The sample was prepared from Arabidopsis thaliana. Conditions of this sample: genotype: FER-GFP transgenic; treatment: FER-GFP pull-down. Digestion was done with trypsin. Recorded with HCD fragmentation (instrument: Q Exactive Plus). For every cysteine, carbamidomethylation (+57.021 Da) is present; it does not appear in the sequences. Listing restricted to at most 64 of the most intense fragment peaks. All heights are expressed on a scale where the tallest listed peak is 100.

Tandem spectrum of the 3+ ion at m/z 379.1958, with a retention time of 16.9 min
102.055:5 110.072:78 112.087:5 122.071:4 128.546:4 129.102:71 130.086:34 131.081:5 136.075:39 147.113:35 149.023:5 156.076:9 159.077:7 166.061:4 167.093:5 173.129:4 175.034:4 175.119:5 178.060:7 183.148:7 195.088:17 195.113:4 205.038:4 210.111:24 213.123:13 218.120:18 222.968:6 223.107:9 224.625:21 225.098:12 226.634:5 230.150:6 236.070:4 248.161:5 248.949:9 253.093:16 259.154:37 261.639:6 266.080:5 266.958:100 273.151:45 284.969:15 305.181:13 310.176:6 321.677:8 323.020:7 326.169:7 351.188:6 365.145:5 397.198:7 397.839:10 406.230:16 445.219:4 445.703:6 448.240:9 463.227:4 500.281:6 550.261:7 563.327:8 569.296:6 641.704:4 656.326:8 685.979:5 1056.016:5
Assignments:
  110.072 imm. H
  129.102 y1-H2O
  136.075 imm. Y
  147.113 y1
  130.086 y1-NH3
  406.230 y4
  305.181 y3
  656.326 y6
  397.198 y7^2+
  326.169 b3-NH3
  550.261 b5-NH3
  230.150 y2-H2O
  569.296 y5
  445.703 y8-H2O^2+
  248.161 y2
  463.227 b4-NH3
Proposed peptide: KVDHSYTGTK
Reliability: 99%
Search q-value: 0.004 | Neutral mass: 1134.566 Da | Residues the ladder does not order: K1-D3